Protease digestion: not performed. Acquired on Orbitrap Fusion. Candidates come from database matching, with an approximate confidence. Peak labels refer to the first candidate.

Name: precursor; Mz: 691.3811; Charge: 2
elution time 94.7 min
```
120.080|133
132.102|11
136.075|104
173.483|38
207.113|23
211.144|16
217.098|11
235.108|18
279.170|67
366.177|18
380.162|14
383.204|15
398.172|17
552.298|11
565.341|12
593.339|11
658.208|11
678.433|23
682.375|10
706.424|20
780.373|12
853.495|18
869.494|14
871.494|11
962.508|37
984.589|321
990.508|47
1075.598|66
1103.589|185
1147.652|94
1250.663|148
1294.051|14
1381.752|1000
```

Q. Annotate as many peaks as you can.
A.
* 132.102 = y1 +L
* 279.170 = y2 +F
* 984.589 = y8
* 1147.652 = y9 +Y
* 235.108 = b2 +FS
* 398.172 = b3 +Y
* 780.373 = b6 +PER
* 990.508 = b8 +PI
* 1103.589 = b9 +I
* 552.298 = b9^2
* 1250.663 = b10 +F
* 217.098 = b2-18
* 380.162 = b3-18
* 207.113 = a2
* 962.508 = a8
* 1075.598 = a9
* 682.375 = parent-18^2
* 1381.752 = parent
* 211.144 = int. PI
* 383.204 = int. PER
* 593.339 = int. PERPI
* 706.424 = int. PERPII
* 120.080 = immonium F
* 136.075 = immonium Y

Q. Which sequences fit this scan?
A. {"FSYPERPIIFL": "99%"}

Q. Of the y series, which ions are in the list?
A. y1, y2, y8 and y9.

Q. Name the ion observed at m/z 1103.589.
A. m/z 1103.589 is labelled b9, which refers to the first 9 residues (FSYPERPII), charge 1+.

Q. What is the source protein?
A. Frizzled-7 (FZD7, O75084), residues 282 to 292 (not unique: other genes encoding it, 2).

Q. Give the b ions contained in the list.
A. b2, b3, b6, b8, b9 and b10.